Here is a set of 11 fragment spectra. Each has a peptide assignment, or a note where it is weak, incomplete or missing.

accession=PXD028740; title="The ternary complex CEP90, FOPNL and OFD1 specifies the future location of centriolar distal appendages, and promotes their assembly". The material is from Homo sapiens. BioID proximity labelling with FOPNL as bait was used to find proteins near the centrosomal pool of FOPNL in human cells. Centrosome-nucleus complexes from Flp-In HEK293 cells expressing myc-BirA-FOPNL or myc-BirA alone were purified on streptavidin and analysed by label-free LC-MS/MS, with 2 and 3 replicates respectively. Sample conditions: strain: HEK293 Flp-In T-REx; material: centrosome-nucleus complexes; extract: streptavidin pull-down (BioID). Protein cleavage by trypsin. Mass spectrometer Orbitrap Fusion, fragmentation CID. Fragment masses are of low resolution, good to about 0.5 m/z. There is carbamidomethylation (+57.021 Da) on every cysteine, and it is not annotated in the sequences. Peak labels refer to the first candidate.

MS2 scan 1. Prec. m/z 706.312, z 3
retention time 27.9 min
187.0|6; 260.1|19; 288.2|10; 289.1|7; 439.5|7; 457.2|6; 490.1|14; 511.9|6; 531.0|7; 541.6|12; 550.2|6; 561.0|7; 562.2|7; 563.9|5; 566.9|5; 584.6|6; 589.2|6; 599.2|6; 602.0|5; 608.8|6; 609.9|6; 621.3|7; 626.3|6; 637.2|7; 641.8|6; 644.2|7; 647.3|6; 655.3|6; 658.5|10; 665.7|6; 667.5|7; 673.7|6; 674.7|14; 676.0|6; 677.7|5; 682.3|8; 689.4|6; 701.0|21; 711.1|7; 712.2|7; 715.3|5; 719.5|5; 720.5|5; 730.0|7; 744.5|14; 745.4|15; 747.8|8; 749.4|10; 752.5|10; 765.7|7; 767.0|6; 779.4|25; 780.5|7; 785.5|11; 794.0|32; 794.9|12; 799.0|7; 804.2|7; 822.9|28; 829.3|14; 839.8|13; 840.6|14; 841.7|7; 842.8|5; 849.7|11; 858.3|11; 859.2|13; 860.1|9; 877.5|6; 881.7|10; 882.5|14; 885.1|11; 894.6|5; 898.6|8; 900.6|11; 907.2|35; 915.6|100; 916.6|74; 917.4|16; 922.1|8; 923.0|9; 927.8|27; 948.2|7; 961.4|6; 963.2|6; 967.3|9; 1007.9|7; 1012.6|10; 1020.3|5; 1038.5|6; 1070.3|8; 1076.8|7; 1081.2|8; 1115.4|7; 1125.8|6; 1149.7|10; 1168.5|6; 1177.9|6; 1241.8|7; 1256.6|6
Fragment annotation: 915.6 [y16++], 794.0 [y14++], 260.1 [a2], 744.5 [y13++ or b6], 490.1 [y4], 858.3 [y15++ or b15++], 288.2 [b2], 1149.7 [y10], 749.4 [y6], 877.5 [y7], 589.2 [y5]
Proposed peptide: TWNEVNSHSNAQCVSNNR [near certain]
Cleavages seen: 7 of 17
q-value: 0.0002
Protein: Pericentriolar material 1 protein (PCM1, Q15154)
Residues the ladder does not order: T1-W2, N3-E4, V5-H8, S9-A11, S15-R18

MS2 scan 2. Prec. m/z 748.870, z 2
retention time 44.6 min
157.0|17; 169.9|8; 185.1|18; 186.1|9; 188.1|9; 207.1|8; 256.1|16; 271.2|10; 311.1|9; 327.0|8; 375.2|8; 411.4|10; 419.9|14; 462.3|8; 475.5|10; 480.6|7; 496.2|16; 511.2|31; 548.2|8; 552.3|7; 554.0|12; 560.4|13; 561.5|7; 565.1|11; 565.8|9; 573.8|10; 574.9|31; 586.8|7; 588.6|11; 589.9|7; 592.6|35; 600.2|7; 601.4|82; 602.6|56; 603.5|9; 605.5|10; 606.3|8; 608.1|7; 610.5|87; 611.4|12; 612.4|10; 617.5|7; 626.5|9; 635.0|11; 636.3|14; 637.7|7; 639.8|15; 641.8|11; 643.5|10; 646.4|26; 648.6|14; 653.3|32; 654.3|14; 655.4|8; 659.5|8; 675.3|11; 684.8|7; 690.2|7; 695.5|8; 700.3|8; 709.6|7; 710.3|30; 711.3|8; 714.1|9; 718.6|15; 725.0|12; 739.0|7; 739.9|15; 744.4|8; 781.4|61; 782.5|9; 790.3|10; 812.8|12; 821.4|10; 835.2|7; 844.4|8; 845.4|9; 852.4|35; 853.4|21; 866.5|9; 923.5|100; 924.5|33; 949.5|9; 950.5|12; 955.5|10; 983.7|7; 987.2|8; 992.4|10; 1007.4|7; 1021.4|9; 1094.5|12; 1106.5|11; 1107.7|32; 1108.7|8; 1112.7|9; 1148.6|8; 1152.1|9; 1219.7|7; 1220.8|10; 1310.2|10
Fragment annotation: 653.3 [b8], 185.1 [b2], 157.0 [a2], 256.1 [b3], 739.9 [precursor-H2O++], 654.3 [b8 13C], 821.4 [b10], 949.5 [b11], 207.1 [y2], 844.4 [y9], 548.2 [y6], 1148.6 [b13], 1219.7 [b14], 552.3 [b7]
Proposed peptide: SPAGPAATPAQAQAAST [very likely]
Cleavages seen: 9 of 16
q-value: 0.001
Protein: Treacle protein (TCOF1, Q13428)
Residues the ladder does not order: S1-P2, G4-A7, P9-A10, A12-Q13, S16-T17

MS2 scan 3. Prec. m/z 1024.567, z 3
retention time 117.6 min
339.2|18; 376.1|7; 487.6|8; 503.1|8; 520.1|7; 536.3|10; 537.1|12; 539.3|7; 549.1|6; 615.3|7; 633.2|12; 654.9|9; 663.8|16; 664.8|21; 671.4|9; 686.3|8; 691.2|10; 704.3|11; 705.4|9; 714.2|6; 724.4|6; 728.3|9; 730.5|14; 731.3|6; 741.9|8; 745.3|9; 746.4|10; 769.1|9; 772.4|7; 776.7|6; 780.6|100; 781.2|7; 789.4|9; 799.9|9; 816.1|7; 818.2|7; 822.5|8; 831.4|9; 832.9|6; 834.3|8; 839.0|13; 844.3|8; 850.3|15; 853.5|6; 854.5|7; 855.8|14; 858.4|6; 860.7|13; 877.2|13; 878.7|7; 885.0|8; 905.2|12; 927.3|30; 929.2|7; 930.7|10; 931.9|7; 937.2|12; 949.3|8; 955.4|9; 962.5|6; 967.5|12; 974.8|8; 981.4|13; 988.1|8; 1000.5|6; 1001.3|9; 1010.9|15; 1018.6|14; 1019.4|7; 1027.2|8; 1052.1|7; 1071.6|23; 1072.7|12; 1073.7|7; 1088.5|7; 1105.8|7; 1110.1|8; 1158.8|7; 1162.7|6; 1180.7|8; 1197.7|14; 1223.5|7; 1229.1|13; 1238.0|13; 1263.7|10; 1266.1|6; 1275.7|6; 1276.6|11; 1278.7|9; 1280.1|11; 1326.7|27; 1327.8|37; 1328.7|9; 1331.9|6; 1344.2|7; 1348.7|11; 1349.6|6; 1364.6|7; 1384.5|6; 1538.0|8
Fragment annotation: 780.6 [y7], 1326.7 [y13], 1071.6 [y10], 1197.7 [b12], 1018.6 [precursor-H2O+++], 1072.7 [y10 13C], 1276.6 [b13-H2O], 536.3 [y10++], 1001.3 [b20++ or y20-H2O++], 769.1 [y15++], 974.8 [y9], 1110.1 [y22++], 539.3 [y5], 615.3 [y12++], 1158.8 [y11], 853.5 [b8]
Proposed peptide: ILEGPQQSLSGSPLQPIPASPPPQIPPGLR [very likely]
Cleavages seen: 10 of 29
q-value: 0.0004
Protein: DNA-directed RNA polymerase I subunit RPA34 (POLR1G, O15446)
Residues the ladder does not order: I1-S8, L9-S12, P13-Q15, P16-I17, Q24-I25, P26-R30

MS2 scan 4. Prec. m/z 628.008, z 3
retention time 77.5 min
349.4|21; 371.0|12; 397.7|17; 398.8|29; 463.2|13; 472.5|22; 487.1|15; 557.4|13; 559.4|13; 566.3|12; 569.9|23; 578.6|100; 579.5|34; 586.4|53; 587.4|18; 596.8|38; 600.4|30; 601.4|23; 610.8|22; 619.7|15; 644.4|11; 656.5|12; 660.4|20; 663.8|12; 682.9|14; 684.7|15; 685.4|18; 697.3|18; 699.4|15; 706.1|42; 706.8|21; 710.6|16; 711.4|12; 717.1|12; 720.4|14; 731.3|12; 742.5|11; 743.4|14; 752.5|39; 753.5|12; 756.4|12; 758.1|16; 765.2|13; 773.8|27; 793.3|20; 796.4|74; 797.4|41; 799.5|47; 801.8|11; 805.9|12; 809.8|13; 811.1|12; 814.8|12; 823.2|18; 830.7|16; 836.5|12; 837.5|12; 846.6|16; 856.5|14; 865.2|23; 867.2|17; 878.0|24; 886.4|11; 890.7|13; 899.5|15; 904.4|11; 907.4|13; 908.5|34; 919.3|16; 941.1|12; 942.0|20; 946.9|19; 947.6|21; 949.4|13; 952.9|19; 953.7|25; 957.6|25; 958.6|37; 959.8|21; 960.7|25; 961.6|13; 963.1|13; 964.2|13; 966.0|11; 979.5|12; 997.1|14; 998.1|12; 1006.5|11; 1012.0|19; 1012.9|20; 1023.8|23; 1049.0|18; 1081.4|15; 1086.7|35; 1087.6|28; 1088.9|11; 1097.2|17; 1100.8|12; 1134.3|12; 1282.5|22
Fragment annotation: 796.4 [y7], 586.4 [y5], 797.4 [y7 13C], 1086.7 [b10], 600.4 [b6], 1087.6 [b10 13C], 957.6 [b9], 349.4 [b7++], 587.4 [y5 13C], 699.4 [y6], 463.2 [y8++]
Proposed peptide: KGPVFAPPYEPLPENVK [likely]

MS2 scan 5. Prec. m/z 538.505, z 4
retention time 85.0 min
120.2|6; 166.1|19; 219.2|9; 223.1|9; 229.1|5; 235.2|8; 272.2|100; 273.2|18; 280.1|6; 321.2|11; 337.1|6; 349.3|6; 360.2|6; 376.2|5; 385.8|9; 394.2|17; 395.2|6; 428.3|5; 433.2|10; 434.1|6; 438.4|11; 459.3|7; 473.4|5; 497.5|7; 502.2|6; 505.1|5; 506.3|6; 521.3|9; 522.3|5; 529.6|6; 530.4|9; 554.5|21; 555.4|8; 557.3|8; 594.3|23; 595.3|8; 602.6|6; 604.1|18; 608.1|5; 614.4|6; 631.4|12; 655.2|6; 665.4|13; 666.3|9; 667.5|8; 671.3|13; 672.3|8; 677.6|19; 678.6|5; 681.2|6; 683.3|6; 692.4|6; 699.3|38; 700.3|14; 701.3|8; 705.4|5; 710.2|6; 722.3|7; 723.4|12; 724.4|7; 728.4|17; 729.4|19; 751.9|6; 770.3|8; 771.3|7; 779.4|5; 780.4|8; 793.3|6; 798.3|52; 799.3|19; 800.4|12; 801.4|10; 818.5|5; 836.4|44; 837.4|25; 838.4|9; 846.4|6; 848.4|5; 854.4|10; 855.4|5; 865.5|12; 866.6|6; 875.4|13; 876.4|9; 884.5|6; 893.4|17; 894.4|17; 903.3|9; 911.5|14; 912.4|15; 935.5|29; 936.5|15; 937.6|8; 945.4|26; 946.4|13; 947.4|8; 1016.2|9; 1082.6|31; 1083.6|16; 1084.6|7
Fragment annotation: 272.2 [y2], 798.3 [b7], 699.3 [b6], 945.4 [b8], 554.5 [y9++], 799.3 [b7 13C], 677.6 [y11++], 604.1 [y10++], 700.3 [b6 13C], 946.4 [b8 13C], 631.4 [y5], 865.5 [y7], 770.3 [a7], 780.4 [b7-H2O], 614.4 [y5-NH3], 692.4 [b12++], 866.6 [y7 13C], 120.2 [Imm-F]
Proposed peptide: MGHEDEVFVLEPHPFDPR [near certain]
Cleavages seen: 8 of 17
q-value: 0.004
Protein: PH-interacting protein (PHIP, Q8WWQ0)
Residues the ladder does not order: M1-E6, L10-E11, P14-D16, P17-R18

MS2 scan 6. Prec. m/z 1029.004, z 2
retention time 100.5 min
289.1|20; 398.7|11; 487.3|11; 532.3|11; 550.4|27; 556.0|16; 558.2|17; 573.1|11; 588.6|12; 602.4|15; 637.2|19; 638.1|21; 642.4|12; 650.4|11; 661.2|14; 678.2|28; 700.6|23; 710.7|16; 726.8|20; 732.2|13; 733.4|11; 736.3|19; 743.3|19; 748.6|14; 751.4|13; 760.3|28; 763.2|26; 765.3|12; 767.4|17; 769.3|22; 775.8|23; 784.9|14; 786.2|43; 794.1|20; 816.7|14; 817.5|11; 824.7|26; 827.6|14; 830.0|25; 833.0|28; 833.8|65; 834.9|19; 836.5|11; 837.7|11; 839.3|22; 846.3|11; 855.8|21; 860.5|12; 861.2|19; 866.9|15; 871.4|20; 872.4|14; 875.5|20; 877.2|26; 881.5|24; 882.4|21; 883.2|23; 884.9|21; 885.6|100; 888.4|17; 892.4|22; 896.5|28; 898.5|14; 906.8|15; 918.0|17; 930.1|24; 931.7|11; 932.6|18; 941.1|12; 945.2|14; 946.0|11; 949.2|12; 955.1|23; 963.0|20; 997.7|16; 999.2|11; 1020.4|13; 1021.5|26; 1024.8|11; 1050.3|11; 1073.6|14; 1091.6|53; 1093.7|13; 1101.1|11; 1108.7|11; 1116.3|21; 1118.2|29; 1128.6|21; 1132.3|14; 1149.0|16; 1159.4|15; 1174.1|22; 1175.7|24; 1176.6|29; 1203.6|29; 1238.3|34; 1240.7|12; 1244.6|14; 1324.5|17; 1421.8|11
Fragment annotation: 1091.6 [y11], 1176.6 [b11], 881.5 [y9], 289.1 [b2], 661.2 [b6], 1073.6 [y11-H2O], 949.2 [y19++], 650.4 [y6], 836.5 [y17++]
Proposed peptide: CQPSTSSAFPIGSSGFSLVK [very likely]
Cleavages seen: 7 of 19
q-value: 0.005
Protein: Nuclear pore complex protein Nup153 (NUP153, P49790)
Residues the ladder does not order: S4-S6, S7-F9, P10-I11, G12-S14, G15-K20

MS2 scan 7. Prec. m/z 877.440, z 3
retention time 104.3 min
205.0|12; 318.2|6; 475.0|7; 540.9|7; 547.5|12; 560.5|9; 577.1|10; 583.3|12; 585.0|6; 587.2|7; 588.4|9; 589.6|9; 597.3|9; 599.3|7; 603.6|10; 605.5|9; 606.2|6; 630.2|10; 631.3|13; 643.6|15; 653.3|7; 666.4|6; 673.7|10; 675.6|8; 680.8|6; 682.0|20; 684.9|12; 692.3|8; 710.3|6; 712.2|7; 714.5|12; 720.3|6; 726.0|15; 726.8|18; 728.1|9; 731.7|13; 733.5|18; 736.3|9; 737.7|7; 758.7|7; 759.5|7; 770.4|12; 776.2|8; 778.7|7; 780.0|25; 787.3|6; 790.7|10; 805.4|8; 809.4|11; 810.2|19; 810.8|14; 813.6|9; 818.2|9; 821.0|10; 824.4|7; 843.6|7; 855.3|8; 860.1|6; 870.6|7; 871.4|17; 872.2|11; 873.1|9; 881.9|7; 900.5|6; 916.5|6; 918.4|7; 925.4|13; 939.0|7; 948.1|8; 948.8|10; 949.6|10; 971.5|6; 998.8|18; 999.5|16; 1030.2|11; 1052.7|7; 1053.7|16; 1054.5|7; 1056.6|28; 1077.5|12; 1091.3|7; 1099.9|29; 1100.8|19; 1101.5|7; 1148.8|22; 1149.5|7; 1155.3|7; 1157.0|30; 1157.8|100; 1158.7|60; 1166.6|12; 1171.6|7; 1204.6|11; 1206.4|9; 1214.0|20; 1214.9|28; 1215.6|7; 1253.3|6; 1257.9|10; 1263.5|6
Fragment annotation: 1157.0 [y21++], 1099.9 [y20++], 1214.0 [y22++], 733.5 [b13++ or y20+++], 998.8 [y18++], 726.0 [y13++], 205.0 [b2], 790.7 [y14++], 736.3 [b7], 948.1 [y17++], 1052.7 [y10], 587.2 [y5], 318.2 [b3]
Proposed peptide: GFIDSDTDAEEERIPATPVVIPMK [long shot]

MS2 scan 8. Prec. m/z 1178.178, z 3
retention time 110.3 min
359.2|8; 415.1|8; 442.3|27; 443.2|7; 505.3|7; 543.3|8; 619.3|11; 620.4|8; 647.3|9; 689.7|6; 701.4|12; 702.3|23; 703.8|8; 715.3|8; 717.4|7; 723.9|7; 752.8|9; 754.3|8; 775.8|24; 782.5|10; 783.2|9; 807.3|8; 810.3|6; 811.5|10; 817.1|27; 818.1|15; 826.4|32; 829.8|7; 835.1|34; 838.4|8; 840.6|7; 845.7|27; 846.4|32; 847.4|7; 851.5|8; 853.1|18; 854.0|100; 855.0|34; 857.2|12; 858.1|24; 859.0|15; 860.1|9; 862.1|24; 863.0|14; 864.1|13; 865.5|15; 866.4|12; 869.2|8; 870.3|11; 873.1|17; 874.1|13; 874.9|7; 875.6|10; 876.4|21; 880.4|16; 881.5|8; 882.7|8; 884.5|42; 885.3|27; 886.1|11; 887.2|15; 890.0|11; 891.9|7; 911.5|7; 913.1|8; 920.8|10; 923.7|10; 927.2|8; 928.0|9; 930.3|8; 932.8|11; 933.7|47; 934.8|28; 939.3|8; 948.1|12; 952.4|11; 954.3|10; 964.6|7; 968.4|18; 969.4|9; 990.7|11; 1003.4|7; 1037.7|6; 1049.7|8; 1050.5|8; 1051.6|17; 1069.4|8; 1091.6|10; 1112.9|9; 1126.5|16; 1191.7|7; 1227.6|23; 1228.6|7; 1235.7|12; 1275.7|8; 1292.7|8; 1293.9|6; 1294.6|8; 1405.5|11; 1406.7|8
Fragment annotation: 835.1 [b14++], 826.4 [y8], 1051.6 [y10], 932.8 [y17++], 1275.7 [b11]
Proposed peptide: M[+15.9949]AEQDVEN[+0.9840]DLLDYDEEEEPQAPQESTPAPPK via the M+1 peak [long shot]; else M[+15.9949]AEQ[+0.9840]DVENDLLDYDEEEEPQAPQESTPAPPK via the M+1 peak [long shot]

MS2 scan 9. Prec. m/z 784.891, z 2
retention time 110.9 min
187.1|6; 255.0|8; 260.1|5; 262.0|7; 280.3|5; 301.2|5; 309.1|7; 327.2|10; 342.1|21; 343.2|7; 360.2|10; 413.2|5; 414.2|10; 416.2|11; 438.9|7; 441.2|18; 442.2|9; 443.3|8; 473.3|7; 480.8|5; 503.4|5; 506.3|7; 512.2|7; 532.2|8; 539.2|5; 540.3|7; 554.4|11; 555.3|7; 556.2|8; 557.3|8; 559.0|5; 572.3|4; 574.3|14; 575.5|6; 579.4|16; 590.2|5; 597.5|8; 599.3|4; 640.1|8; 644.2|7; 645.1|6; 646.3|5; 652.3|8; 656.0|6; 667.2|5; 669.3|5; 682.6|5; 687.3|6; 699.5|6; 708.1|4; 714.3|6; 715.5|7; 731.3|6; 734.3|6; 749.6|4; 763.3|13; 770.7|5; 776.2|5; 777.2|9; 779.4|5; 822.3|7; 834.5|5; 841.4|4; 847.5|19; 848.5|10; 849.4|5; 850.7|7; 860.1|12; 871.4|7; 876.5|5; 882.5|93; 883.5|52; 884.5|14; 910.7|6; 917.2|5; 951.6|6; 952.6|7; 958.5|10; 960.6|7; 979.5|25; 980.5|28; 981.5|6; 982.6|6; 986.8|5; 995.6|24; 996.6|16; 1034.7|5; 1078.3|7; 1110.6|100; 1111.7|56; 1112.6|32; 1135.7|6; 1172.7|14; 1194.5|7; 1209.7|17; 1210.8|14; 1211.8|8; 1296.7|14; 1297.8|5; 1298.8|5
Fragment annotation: 1110.6 [y9], 882.5 [y7], 1111.7 [y9 13C], 883.5 [y7 13C], 995.6 [y8], 342.1 [b4-H2O], 441.2 [b5-H2O], 1209.7 [y10], 996.6 [y8 13C], 574.3 [b6], 1296.7 [y11], 1210.8 [y10 13C], 554.4 [y4], 360.2 [b4], 557.3 [b6-NH3], 556.2 [b6-H2O], 687.3 [b7], 669.3 [b7-H2O], 1297.8 [y11 13C]
Proposed peptide: SANSVDLPACFFLK [near certain]
Cleavages seen: 6 of 13
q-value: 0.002
Protein: Mediator of RNA polymerase II transcription subunit 1 (MED1, Q15648)
Residues the ladder does not order: S1-N3, P8-C10, F11-K14

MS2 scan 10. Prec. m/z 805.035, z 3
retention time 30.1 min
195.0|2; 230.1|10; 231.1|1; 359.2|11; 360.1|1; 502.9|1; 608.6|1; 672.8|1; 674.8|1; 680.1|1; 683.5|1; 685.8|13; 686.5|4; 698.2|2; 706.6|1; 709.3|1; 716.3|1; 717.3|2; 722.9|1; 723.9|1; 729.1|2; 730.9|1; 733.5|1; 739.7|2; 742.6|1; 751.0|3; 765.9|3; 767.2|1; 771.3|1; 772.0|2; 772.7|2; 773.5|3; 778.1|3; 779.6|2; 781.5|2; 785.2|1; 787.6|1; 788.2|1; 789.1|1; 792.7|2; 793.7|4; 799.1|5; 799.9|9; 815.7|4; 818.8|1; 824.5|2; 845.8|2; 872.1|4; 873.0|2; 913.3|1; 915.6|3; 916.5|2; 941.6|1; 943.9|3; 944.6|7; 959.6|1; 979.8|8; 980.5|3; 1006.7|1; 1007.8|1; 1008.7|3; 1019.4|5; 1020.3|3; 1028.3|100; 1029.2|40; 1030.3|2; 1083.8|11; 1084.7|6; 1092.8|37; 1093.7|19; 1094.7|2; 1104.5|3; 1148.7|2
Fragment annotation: 1028.3 [y20++], 1092.8 [y21++], 685.8 [y20+++], 359.2 [b3], 1083.8 [y21-H2O++ or y21-NH3++], 230.1 [b2], 979.8 [y19++], 799.1 [precursor-H2O+++], 815.7 [y15++], 872.1 [y16++], 686.5 [y13++], 751.0 [y14++], 943.9 [y18++], 915.6 [y17++], 360.1 [b3 13C]
Proposed peptide: TQEPAGSLEENNSDKN[+0.9840]SGPQGPR [toss-up]; else TQEPAGSLEEN[+0.9840]NSDKNSGPQGPR [long shot]; else TQEPAGSLEENN[+0.9840]SDKNSGPQGPR [long shot]
These differ only in where the modification sits.

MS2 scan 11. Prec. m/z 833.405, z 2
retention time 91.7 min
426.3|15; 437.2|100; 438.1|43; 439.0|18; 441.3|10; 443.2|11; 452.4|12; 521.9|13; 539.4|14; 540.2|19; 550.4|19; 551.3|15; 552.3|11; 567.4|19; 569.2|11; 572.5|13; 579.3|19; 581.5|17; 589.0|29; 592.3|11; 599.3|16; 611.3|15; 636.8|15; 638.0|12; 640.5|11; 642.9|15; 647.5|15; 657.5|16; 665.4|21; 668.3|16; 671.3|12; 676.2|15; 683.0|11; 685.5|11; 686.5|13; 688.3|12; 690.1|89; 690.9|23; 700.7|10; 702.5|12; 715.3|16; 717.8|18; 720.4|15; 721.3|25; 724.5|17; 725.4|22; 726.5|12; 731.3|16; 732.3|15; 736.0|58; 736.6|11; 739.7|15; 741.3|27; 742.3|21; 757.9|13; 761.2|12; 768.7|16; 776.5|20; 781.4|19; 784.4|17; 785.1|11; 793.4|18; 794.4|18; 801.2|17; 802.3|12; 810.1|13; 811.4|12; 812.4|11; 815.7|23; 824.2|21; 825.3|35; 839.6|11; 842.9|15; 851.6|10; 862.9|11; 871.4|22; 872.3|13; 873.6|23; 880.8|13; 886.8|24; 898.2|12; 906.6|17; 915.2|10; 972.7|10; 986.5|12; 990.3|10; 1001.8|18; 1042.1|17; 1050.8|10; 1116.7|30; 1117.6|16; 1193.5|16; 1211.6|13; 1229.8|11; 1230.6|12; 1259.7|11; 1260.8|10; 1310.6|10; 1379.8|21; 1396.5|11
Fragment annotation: 437.2 [y4], 825.3 [precursor-NH3++], 1116.7 [b12], 873.6 [b9], 665.4 [y6], 550.4 [y5], 793.4 [y8], 906.6 [y9], 1117.6 [b12 13C], 736.6 [y7], 1229.8 [b13]
Proposed peptide: LASTNSSVLGADLPSSM[+15.9949] [toss-up]